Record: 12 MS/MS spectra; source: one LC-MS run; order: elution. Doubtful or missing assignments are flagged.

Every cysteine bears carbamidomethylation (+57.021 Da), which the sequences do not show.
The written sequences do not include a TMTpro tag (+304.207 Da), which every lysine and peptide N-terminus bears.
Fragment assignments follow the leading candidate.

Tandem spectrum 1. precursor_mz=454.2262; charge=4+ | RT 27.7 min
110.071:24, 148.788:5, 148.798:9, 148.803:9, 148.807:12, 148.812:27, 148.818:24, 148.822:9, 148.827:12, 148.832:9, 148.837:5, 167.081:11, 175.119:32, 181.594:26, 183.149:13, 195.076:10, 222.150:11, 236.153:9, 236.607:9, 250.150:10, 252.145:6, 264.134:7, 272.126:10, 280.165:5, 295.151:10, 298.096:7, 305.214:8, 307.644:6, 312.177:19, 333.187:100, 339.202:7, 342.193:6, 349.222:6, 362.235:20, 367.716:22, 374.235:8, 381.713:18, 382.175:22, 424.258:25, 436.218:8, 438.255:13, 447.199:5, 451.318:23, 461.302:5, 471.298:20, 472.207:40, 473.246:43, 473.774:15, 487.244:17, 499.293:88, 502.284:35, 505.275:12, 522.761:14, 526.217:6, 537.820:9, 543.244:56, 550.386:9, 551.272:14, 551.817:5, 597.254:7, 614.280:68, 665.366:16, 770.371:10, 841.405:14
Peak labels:
- 175.119: y1
- 312.177: y2
- 472.207: y3
- 236.607: y3^2
- 543.244: y4
- 272.126: y4^2
- 614.280: y5
- 307.644: y5^2
- 770.371: y7
- 841.405: y8
- 362.235: b1
- 499.293: b2
- 250.150: b2^2
- 382.175: b4^2
- 487.244: b6^2
- 522.761: b7^2
- 551.272: b8^2
- 295.151: y2-17
- 526.217: y4-17
- 597.254: y5-17
- 665.366: b4-98
- 333.187: b4-98^2
- 381.713: b5-98^2
- 438.255: b6-98^2
- 473.774: b7-98^2
- 502.284: b8-98^2
- 551.817: b9-98^2
- 471.298: a2
- 298.096: int. CH
- 339.202: int. PLAG
- 110.071: Imm-H
- 305.214: cleaved tag
Possible peptides:
1. GHPS[Phospho]PLAGVAACHR (99%)
Modifications: phosphorylation on S4; Calculated mass: 1812.8779 Da; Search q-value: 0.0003; Neutral mass: 1812.876 Da

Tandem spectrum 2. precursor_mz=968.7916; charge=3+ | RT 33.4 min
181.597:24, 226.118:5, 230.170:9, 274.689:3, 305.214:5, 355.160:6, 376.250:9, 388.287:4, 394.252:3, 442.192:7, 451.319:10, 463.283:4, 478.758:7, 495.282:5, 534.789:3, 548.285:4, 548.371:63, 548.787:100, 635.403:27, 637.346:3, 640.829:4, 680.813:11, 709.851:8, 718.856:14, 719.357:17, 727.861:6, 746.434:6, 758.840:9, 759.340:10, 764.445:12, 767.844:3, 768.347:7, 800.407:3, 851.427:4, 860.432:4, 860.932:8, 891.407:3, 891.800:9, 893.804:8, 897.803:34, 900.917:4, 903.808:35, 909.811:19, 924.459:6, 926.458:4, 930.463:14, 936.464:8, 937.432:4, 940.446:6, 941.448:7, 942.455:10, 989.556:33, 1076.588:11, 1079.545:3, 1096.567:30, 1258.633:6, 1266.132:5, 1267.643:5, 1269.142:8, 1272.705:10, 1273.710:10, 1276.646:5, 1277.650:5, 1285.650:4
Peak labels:
- 451.319: y1
- 548.371: y2
- 274.689: y2^2
- 635.403: y3
- 764.445: y4
- 989.556: y6
- 495.282: y6^2
- 1076.588: y7
- 1272.705: y9
- 376.250: b1
- 463.283: b2
- 637.346: b4
- 800.407: b5
- 478.758: b6^2
- 746.434: y4-18
- 1096.567: b8-98
- 548.787: b8-98^2
- 640.829: b10-98^2
- 680.813: b10-18^2
- 767.844: b12-98^2
- 226.118: int. PQ
- 355.160: int. PQE
- 442.192: int. SPQE
- 305.214: cleaved tag
- 1273.710: y9+i
Possible peptides:
1. ASSSYRGT[Phospho]PSSS[Phospho]PVSPQESPK (65%)
2. ASSSYRGT[Phospho]PS[Phospho]SSPVSPQESPK (20%)
3. ASSSYRGT[Phospho]PSS[Phospho]SPVSPQESPK (10%)
Neutral mass: 2903.353 Da

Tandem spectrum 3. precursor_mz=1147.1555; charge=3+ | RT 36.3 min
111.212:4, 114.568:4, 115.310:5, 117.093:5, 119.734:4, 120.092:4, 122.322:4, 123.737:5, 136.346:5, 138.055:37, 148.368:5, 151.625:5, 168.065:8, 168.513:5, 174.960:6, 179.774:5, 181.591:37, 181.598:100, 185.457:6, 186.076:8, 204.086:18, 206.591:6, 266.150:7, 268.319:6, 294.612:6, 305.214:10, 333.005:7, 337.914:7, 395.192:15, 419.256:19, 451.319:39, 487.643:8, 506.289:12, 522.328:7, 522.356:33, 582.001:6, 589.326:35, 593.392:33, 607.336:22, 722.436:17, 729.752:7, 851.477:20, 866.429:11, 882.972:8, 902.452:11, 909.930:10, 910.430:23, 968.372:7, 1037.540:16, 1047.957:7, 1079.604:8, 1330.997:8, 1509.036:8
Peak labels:
- 451.319: y1
- 522.356: y2
- 593.392: y3
- 722.436: y4
- 851.477: y5
- 1037.540: y7
- 909.930: y14^2
- 419.256: b1
- 506.289: b2
- 607.336: b3
- 589.326: b3-18
- 902.452: b6-98
- 266.150: int. PPA
- 395.192: int. PPAE
- 305.214: cleaved tag
- 910.430: y14^2+i
Possible peptides:
1. NSTPS[Phospho]EPDS[Phospho]GQGPPAEEEEGEEEAAK (85%)
2. something else (15%)
Modifications: phosphorylation on S5 and phosphorylation on S9; Calculated mass: 3438.4522 Da; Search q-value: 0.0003; Neutral mass: 3438.445 Da

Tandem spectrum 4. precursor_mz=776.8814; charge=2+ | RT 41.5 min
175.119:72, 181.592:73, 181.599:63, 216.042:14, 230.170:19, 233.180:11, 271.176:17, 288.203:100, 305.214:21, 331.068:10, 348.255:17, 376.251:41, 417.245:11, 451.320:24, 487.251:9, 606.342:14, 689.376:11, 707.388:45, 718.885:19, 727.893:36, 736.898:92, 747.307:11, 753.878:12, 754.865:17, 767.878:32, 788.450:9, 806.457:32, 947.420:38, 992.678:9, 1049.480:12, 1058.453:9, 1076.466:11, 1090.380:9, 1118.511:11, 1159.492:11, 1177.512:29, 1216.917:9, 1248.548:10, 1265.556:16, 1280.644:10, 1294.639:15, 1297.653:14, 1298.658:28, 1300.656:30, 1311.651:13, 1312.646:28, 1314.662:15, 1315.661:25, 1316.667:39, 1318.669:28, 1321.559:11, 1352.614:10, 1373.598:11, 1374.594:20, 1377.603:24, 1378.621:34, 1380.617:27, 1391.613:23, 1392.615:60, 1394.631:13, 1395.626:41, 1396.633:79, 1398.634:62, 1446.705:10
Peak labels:
- 175.119: y1
- 288.203: y2
- 417.245: y3
- 747.307: y5
- 947.420: y7
- 1076.466: y8
- 1177.512: y9
- 376.251: b1
- 606.342: b3
- 707.388: b4
- 806.457: b5
- 1049.480: b6
- 1265.556: b8
- 271.176: y2-17
- 487.251: y4-17
- 1058.453: y8-18
- 1159.492: y9-18
- 689.376: b4-18
- 788.450: b5-18
- 1118.511: b7-18
- 348.255: a1
- 727.893: precursor-98^2
- 767.878: precursor-18^2
- 216.042: Imm-Y(ph)
- 305.214: cleaved tag
Possible peptides:
1. ATETVY[Phospho]SEIR (99%)
Modifications: phosphorylation on Y6; Calculated mass: 1551.7506 Da; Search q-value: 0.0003; Neutral mass: 1551.748 Da

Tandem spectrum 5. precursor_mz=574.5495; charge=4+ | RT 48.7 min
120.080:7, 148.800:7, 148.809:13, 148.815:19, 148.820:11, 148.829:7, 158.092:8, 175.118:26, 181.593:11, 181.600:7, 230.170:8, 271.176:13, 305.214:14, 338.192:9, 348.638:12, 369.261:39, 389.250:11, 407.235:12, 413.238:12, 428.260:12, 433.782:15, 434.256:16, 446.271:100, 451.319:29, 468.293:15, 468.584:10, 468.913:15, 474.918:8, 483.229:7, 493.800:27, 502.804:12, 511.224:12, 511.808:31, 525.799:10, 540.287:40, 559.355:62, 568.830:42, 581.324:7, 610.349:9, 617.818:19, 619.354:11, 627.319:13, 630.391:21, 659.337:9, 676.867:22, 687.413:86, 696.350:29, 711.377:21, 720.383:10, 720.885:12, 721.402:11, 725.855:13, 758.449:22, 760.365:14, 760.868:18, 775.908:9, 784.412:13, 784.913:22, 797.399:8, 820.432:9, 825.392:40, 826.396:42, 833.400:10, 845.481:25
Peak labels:
- 175.118: y1
- 389.250: y3
- 446.271: y4
- 559.355: y5
- 630.391: y6
- 687.413: y7
- 758.449: y8
- 845.481: y9
- 369.261: b1^2
- 433.782: b2^2
- 617.818: b5^2
- 725.855: b7^2
- 833.400: b10^2
- 158.092: y1-17
- 271.176: y2-17
- 428.260: y4-18
- 468.293: b3-98^2
- 511.808: b4-98^2
- 568.830: b5-98^2
- 619.354: b6-98^2
- 659.337: b6-18^2
- 676.867: b7-98^2
- 720.383: b8-98^2
- 760.365: b8-18^2
- 784.412: b10-98^2
- 305.214: cleaved tag
- 720.885: b8-98^2+i
- 760.868: b8-18^2+i
- 784.913: b10-98^2+i
Possible peptides:
1. KES[Phospho]SNTDSAGALGTLR (90%)
2. KESS[Phospho]NTDSAGALGTLR (10%)
Modifications: phosphorylation on S3; Calculated mass: 2294.1765 Da; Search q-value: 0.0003; Neutral mass: 2294.169 Da

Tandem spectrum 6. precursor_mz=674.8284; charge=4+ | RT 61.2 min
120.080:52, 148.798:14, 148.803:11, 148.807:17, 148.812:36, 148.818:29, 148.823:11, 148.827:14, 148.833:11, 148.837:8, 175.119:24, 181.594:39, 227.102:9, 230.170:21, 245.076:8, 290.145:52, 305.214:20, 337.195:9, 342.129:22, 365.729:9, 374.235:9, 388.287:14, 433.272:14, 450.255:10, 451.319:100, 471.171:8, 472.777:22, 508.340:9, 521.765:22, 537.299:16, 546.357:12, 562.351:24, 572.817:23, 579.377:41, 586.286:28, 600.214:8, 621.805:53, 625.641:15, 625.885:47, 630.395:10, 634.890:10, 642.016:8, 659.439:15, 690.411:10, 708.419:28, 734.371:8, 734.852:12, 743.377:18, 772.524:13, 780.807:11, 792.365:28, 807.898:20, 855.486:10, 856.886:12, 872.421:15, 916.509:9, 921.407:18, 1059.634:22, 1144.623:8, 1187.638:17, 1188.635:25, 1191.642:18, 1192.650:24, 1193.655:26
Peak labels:
- 451.319: y1
- 579.377: y2
- 708.419: y3
- 855.486: y4
- 521.765: b6^2
- 586.286: b7^2
- 621.805: b8^2
- 734.852: b10^2
- 792.365: b11^2
- 856.886: b12^2
- 921.407: b13^2
- 562.351: y2-17
- 690.411: y3-18
- 365.729: b4-98^2
- 472.777: b6-98^2
- 537.299: b7-98^2
- 1144.623: b8-98
- 572.817: b8-98^2
- 743.377: b11-98^2
- 807.898: b12-98^2
- 872.421: b13-98^2
- 227.102: int. PE
- 245.076: int. DE
- 342.129: int. PED
- 471.171: int. PEDE
- 600.214: int. PEDEE
- 120.080: Imm-F
- 305.214: cleaved tag
Possible peptides:
1. RSS[Phospho]LVDEAPEDEEFEQK (65%)
2. RS[Phospho]SLVDEAPEDEEFEQK (30%)
Neutral mass: 2695.284 Da

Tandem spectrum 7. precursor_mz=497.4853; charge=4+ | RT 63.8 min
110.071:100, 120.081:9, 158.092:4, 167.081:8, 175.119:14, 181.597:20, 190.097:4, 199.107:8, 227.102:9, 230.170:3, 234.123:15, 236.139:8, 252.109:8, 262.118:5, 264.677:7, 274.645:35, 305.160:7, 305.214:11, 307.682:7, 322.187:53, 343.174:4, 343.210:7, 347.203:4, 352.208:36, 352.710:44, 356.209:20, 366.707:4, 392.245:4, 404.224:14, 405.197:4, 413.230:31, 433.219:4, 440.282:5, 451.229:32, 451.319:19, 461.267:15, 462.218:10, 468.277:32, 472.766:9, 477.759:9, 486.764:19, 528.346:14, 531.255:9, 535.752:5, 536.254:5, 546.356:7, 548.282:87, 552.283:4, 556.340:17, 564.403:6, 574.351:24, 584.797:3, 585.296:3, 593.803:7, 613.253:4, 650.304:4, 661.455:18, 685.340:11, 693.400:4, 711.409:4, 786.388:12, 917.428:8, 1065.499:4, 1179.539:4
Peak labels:
- 175.119: y1
- 322.187: y2
- 451.229: y3
- 548.282: y4
- 274.645: y4^2
- 685.340: y5
- 343.174: y5^2
- 786.388: y6
- 917.428: y7
- 392.245: b1
- 405.197: b4^2
- 462.218: b5^2
- 535.752: b6^2
- 158.092: y1-17
- 305.160: y2-17
- 433.219: y3-18
- 461.267: b2-98
- 574.351: b3-98
- 711.409: b4-98
- 356.209: b4-98^2
- 413.230: b5-98^2
- 486.764: b6-98^2
- 552.283: b7-98^2
- 531.255: a2
- 199.107: int. PE-28
- 227.102: int. PE
- 234.123: int. NF-28
- 252.109: int. HN
- 262.118: int. NF
- 110.071: Imm-H
- 120.081: Imm-F
- 305.214: cleaved tag
- 536.254: b6^2+i
Possible peptides:
1. SS[Phospho]IHNFMTHPEFR (95%)
Modifications: phosphorylation on S2; Calculated mass: 1985.9144 Da; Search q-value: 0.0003; Neutral mass: 1985.912 Da

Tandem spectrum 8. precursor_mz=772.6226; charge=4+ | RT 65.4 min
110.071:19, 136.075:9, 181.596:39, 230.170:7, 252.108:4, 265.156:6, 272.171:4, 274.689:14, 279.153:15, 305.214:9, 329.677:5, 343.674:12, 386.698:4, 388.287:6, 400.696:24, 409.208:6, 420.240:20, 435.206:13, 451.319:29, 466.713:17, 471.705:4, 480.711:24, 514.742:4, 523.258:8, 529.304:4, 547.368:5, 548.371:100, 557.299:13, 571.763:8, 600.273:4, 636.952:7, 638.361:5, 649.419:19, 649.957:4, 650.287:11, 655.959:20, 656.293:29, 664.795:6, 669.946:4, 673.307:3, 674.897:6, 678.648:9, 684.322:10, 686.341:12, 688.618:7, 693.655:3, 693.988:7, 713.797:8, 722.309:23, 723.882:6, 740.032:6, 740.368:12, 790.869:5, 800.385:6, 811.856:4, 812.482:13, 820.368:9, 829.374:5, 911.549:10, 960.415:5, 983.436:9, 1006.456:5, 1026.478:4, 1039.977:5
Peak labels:
- 451.319: y1
- 548.371: y2
- 274.689: y2^2
- 649.419: y3
- 812.482: y4
- 911.549: y5
- 420.240: b1
- 557.299: b2
- 279.153: b2^2
- 686.341: b3
- 343.674: b3^2
- 800.385: b4
- 400.696: b4^2
- 960.415: b5
- 480.711: b5^2
- 688.618: b15^3
- 471.705: b5-18^2
- 571.763: b7-98^2
- 600.273: b8-98^2
- 664.795: b9-98^2
- 722.309: b10-98^2
- 829.374: b12-98^2
- 983.436: b15-98^2
- 1039.977: b16-98^2
- 529.304: a2
- 252.108: int. HN
- 110.071: Imm-H
- 136.075: Imm-Y
- 305.214: cleaved tag
Possible peptides:
1. DHENCIS[Phospho]GEDITHNGIVYTPK (99%)
Modifications: phosphorylation on S7; Calculated mass: 3086.4666 Da; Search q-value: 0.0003; Neutral mass: 3086.461 Da

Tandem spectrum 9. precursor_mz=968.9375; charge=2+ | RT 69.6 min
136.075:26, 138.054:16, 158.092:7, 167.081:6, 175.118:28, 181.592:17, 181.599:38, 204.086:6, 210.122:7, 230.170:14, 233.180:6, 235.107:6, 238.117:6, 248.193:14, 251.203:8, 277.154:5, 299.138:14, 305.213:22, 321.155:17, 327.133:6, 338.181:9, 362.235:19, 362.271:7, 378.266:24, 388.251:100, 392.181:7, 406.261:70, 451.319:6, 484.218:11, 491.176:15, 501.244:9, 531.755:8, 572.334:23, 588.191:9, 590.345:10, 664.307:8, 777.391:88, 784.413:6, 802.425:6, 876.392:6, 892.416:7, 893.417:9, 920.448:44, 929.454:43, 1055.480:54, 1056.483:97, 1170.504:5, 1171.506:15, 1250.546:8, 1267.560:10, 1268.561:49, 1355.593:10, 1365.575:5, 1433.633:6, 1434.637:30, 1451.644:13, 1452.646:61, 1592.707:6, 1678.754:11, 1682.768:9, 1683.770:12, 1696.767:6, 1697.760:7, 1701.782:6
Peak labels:
- 175.118: y1
- 338.181: y2
- 501.244: y3
- 664.307: y4
- 777.391: y5
- 892.416: y6
- 1055.480: y7
- 1170.504: y8
- 1267.560: y9
- 1451.644: y11
- 158.092: y1-17
- 321.155: y2-17
- 484.218: y3-17
- 1433.633: y11-18
- 572.334: b3-98
- 784.413: b5-98
- 392.181: int. YDL
- 491.176: int. PDYD
- 136.075: Imm-Y
- 305.213: cleaved tag
Possible peptides:
1. T[Phospho]PSPDYDLYYYR (50%)
2. TPS[Phospho]PDYDLYYYR (45%)
Neutral mass: 1935.860 Da

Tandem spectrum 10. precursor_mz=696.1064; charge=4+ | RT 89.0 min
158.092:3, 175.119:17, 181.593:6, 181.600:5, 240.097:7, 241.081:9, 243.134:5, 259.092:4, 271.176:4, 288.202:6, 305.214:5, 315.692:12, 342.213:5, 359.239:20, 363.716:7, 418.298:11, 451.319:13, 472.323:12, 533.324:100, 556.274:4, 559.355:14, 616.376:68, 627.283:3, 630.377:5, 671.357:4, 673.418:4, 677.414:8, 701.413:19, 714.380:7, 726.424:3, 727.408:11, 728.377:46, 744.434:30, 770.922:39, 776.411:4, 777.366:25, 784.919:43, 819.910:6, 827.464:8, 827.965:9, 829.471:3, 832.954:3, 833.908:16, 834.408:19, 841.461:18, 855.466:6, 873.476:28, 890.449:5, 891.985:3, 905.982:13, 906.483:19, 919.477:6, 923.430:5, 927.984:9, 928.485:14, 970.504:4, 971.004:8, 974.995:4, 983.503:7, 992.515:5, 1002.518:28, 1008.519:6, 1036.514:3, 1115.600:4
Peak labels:
- 175.119: y1
- 288.202: y2
- 359.239: y3
- 472.323: y4
- 559.355: y5
- 616.376: y6
- 744.434: y7
- 873.476: y8
- 1002.518: y9
- 1115.600: y10
- 418.298: b1
- 533.324: b2
- 630.377: b3
- 701.413: b4
- 829.471: b5
- 777.366: b11^2
- 833.908: b12^2
- 890.449: b13^2
- 158.092: y1-17
- 271.176: y2-17
- 342.213: y3-17
- 726.424: y7-18
- 727.408: y7-17
- 363.716: y7-18^2
- 855.466: y8-18
- 927.984: y17-98^2
- 671.357: b10-98^2
- 728.377: b11-98^2
- 784.919: b12-98^2
- 841.461: b13-98^2
- 905.982: b14-98^2
- 970.504: b15-98^2
- 673.418: a4
- 241.081: int. EE-18
- 243.134: int. LE
- 259.092: int. EE
- 305.214: cleaved tag
- 834.408: b12^2+i
- 906.483: b14-98^2+i
- 928.485: y17-98^2+i
- 971.004: b15-98^2+i
Possible peptides:
1. LDPAQS[Phospho]ASRENLLEEQGSIALR (70%)
2. LDPAQSAS[Phospho]RENLLEEQGSIALR (30%)
Neutral mass: 2780.396 Da

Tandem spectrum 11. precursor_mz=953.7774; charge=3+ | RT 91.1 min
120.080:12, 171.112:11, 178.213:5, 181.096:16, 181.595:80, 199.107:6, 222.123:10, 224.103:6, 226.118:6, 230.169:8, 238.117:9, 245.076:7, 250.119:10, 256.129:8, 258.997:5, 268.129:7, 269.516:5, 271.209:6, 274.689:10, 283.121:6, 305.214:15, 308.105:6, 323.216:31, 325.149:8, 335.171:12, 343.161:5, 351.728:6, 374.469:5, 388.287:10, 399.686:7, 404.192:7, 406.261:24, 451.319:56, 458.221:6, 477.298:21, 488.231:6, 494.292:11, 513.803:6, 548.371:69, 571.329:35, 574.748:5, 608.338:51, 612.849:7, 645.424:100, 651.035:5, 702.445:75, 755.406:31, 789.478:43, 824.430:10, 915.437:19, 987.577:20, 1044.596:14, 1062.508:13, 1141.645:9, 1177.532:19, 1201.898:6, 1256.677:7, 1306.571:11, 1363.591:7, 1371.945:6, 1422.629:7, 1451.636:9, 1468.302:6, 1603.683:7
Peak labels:
- 451.319: y1
- 548.371: y2
- 274.689: y2^2
- 645.424: y3
- 323.216: y3^2
- 702.445: y4
- 351.728: y4^2
- 789.478: y5
- 987.577: y7
- 494.292: y7^2
- 1044.596: y8
- 1141.645: y9
- 571.329: y9^2
- 406.261: b1
- 477.298: b2
- 608.338: b3
- 755.406: b4
- 915.437: b5
- 1062.508: b6
- 1177.532: b7
- 1306.571: b8
- 1363.591: b9
- 513.803: y8-18^2
- 612.849: y10-98^2
- 171.112: int. PT-28
- 181.096: int. PT-18
- 199.107: int. PT
- 238.117: int. GPT-18
- 245.076: int. DE
- 256.129: int. GPT
- 308.105: int. FC
- 343.161: int. GPTS
- 120.080: Imm-F
- 305.214: cleaved tag
Possible peptides:
1. TAMFCFDEGSST[Phospho]PGPTSGPPK (55%)
2. TAMFCFDEGS[Phospho]STPGPTSGPPK (20%)
3. TAMFCFDEGSS[Phospho]TPGPTSGPPK (20%)
Neutral mass: 2858.310 Da

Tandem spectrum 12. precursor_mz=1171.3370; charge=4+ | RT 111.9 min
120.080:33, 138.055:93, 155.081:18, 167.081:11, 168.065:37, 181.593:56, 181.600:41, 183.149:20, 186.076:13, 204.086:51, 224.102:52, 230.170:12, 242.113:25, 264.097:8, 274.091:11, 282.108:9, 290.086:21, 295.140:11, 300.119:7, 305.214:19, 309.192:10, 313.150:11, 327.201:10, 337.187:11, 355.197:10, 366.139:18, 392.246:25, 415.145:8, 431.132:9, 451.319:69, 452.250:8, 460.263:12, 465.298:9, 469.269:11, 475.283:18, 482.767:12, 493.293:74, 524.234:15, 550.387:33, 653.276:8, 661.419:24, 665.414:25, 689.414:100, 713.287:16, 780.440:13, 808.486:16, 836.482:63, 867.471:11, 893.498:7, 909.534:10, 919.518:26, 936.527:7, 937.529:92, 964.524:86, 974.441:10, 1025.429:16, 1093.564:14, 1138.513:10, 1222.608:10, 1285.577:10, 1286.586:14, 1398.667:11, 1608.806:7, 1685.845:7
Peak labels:
- 451.319: y1
- 550.387: y2
- 665.414: y3
- 780.440: y4
- 867.471: y5
- 964.524: y6
- 482.767: y6^2
- 1093.564: y7
- 1222.608: y8
- 392.246: b1
- 493.293: b2
- 689.414: b4
- 836.482: b5
- 937.529: b6
- 1685.845: y13-98
- 475.283: b2-18
- 919.518: b6-18
- 465.298: a2
- 661.419: a4
- 808.486: a5
- 909.534: a6
- 155.081: int. PG
- 224.102: int. PGS-18
- 242.113: int. PGS
- 282.108: int. PSD-18
- 295.140: int. PSQ-18
- 300.119: int. PSD
- 313.150: int. PSQ
- 355.197: int. PGSL
- 415.145: int. PSDD
- 452.250: int. PGSLP
- 713.287: int. PEFSHD
- 120.080: Imm-F
- 305.214: cleaved tag
Possible peptides:
1. STPVFTPGSLPIPSQPEFSHDIFIPS[Phospho]PSLEEPSDDVK (45%)
2. STPVFTPGS[Phospho]LPIPSQPEFSHDIFIPSPSLEEPSDDVK (20%)
3. STPVFTPGSLPIPSQPEFSHDIFIPSPS[Phospho]LEEPSDDVK (10%)
4. STPVFTPGSLPIPS[Phospho]QPEFSHDIFIPSPSLEEPSDDVK (5%)
5. something else (20%)
Neutral mass: 4681.319 Da

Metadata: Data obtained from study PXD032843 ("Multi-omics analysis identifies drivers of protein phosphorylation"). The biological material was derived from Mus musculus. Sample conditions: strain: Collaborative Cross strains (mixed in multiplex); material: heart; treatment: fasted 6 hours; extract: Fe-NTA phosphopeptide enrichment; multiplexed samples: male and female mice of 58 Collaborative Cross strains plus pooled reference. Peptides were produced with trypsin as the protease. The experiment used HCD for fragmentation.